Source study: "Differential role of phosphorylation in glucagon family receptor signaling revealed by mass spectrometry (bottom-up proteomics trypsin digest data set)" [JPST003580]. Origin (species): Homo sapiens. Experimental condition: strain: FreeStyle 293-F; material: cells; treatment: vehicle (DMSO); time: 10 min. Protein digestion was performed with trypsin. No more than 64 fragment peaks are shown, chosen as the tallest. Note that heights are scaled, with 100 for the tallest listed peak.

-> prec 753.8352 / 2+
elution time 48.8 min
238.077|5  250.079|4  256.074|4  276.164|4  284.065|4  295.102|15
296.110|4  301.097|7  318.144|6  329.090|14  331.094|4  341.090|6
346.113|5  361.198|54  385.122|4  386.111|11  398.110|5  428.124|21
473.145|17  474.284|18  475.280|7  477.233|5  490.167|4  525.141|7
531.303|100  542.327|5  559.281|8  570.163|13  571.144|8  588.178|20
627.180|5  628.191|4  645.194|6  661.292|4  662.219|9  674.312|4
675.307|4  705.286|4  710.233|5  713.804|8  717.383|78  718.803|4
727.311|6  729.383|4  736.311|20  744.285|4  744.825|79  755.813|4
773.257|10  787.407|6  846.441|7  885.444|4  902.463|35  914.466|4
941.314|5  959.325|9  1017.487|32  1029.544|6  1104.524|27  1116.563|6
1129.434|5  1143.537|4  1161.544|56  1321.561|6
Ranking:
* [+57.0215]-QC[+57.0215]GSDGQWGLWR | 0.35
Fragment assignments:
329.090,b2-NH3
346.113,b2
361.198,y2
385.122,b3-H2O
386.111,b3-NH3
473.145,b4-NH3
474.284,y3
490.167,b4
531.303,y4
588.178,b5-NH3
645.194,b6-NH3
661.292,y11++
662.219,b6
717.383,y5
744.825,precursor-H2O++
773.257,b7-NH3
885.444,y7-NH3
902.463,y7
959.325,b8-NH3
1017.487,y8
1104.524,y9
1129.434,b10-NH3
1143.537,y10-H2O
1161.544,y10
1321.561,y11